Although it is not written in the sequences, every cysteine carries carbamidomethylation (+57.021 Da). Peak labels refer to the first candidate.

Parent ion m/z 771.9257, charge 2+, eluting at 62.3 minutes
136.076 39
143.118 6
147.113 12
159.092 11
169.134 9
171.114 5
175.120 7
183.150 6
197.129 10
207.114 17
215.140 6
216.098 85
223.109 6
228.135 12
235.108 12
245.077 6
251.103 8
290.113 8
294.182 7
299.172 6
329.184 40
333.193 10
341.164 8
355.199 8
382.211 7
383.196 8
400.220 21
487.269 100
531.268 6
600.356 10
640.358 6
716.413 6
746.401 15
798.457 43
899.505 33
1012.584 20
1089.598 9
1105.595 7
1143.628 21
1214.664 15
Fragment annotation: 487.269 y4+, 216.098 b2+, 798.457 y7+, 329.184 b3+, 899.505 y8+, 400.220 b4+, 1143.628 y10+, 1012.584 y9+, 1214.664 y11+, 147.113 y1+, 228.135 internal NL, 159.092 imm(W), 197.129 internal IT-H2O, 600.356 y5+, 333.193 y2+, 383.196 b4-NH3+, 341.164 internal PGW, 382.211 b4-H2O+, 531.268 b5+, 215.140 internal IT, 299.172 internal NLA
Plausible peptides: {"TNLAMITPTIPGWK": "99%"}

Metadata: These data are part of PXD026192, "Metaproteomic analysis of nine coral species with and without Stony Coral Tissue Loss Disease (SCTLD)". Experimental condition: organism: Colpophyllia natans; material: coral nubbin (tissue with skeleton). Protease used: trypsin. Mass spectrometer: Orbitrap Fusion Lumos.